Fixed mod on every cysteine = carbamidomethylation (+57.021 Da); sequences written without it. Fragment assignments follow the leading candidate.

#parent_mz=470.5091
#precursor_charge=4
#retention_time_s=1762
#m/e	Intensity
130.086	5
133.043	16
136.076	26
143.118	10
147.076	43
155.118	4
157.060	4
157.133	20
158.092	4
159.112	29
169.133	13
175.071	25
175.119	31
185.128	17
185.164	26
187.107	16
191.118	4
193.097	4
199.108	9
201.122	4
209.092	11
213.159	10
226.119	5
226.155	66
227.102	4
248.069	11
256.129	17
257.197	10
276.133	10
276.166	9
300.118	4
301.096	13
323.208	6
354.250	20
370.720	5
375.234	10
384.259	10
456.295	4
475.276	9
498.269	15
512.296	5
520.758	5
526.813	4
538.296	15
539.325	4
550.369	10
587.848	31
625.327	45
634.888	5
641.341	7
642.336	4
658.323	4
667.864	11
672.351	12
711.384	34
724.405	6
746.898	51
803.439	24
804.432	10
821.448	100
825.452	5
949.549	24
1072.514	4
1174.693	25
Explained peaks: y1+ +R 175.119; y4+ +SYL 538.296; y5+ +S 625.327; y6+ +V 724.405; y7+ +P 821.448; y8+ +K 949.549; y8++ 475.276; y9++ +K 539.325; y10+ +P 1174.693; y10++ 587.848; y11++ +C 667.864; y12++ +S 711.384; y13++ +A 746.898; y13+++ 498.269; y14++ +L 803.439; b2+ +SS 175.071; y1-NH3+ 158.092; y7-NH3+ 804.432; b2-H2O+ 157.060; b3-H2O+ 256.129; a2+ 147.076; int(LA-CO) 157.133; int(SV-CO) 159.112; int(LA) 185.128; int(VL-CO) 185.164; int(SV) 187.107; int(VL) 213.159; int(PK) 226.155; int(SC) 248.069; int(KK) 257.197; int(PKK) 354.250; int(PKKPV) 550.369; imm(C(cam)) 133.043; imm(Y) 136.076
Proposed peptide: SSVLASCPKKPVSSYLR
ID confidence: 99%
Other possibilities: -
Elemental formula: C82H139N23O25S; Monoisotopic mass: 1878.0033 Da; Intensity explained: 80%; Source protein: Transcription factor A, mitochondrial (TFAM, Q00059); Protein positions: 43-59; Neutral mass: 1878.007 Da; Stretches of unproven order: S14-L16

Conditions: This sample is of Homo sapiens origin. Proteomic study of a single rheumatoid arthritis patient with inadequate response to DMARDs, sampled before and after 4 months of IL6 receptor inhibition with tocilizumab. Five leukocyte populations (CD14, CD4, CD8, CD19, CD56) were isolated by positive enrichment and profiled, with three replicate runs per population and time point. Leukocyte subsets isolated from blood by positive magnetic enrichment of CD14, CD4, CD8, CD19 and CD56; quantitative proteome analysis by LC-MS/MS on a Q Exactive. Experimental condition: clinical group: rheumatoid arthritis; material: CD14+ monocytes; method: LC-MS/MS Q Exactive. Fragmentation technique: HCD.